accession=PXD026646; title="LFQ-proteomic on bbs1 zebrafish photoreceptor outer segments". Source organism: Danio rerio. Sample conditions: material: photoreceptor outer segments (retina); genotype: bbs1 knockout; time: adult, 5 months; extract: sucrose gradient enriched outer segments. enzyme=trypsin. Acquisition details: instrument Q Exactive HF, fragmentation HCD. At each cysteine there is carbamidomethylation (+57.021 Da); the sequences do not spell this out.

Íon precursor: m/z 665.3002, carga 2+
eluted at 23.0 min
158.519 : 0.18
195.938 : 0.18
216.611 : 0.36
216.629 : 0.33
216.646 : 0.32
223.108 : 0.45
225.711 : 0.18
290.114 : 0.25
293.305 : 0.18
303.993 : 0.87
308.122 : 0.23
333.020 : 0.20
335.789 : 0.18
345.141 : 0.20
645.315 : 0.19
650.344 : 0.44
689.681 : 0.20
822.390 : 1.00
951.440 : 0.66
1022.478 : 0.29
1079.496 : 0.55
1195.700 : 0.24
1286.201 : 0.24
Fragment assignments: 223.108: a(2), 290.114: b(3)-H2O, 308.122: b(3), 345.141: int. SGAE, 650.344: y(6), 822.390: y(8), 951.440: y(9), 1022.478: y(10), 1079.496: y(11)
Putative peptide: YSGAEGN(+0.98)SSTLSR
ID confidence: 90%
Lower-ranked matches: n/a
Modified residues: deamidation on N7
Molecular formula: C53H84N16O24
Share of listed intensity explained: 51%
Bonds covered: 5 of 12
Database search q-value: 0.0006
Taxon: Danio rerio
Neutral mass: 1328.586 Da
Order not shown by the fragments: Y1-S2, G6-N7, S8-R13